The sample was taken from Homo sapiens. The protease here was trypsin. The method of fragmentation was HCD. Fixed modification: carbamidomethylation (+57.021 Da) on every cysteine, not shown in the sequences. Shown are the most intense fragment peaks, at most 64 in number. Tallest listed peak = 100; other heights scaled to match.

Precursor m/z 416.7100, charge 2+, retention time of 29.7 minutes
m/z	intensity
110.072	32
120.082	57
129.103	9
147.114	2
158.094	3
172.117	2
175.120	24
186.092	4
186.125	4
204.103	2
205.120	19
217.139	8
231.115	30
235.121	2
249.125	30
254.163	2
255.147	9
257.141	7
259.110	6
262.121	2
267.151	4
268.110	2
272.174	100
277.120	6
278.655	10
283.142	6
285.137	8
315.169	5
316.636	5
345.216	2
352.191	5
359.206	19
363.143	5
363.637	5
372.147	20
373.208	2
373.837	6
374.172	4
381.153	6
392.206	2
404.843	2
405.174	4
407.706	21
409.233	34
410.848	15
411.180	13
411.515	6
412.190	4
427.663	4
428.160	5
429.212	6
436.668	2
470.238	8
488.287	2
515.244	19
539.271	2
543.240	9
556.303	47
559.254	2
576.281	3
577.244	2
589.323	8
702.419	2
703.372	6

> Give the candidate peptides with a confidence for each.
EFFHPR [99%]

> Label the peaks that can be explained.
imm H 110.072, imm F 120.082, y1-NH3 158.094, y1 175.120, int(HP) 235.121, a2 249.125, y2-H2O 254.163, y2-NH3 255.147, int(FH-CO) 257.141, b2-H2O 259.110, y2 272.174, b2 277.120, y4 2+ 278.655, int(FH) 285.137, y5 2+ 352.191, y3-NH3 392.206, p-H2O 2+ 407.706, y3 409.233, y4-NH3 539.271, b4-H2O 543.240, y4 556.303, y5 703.372

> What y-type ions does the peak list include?
y1, y2, y3, y4 and y5.

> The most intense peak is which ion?
m/z 272.174 is identified as y2, representing the last 2 residues (PR), charge 1+.

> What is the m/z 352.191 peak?
m/z 352.191, ion y5 2+, the last 5 residues (FFHPR), charge 2+.

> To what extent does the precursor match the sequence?
Since the calculated m/z is 416.7087, the error works out to +3.2 ppm.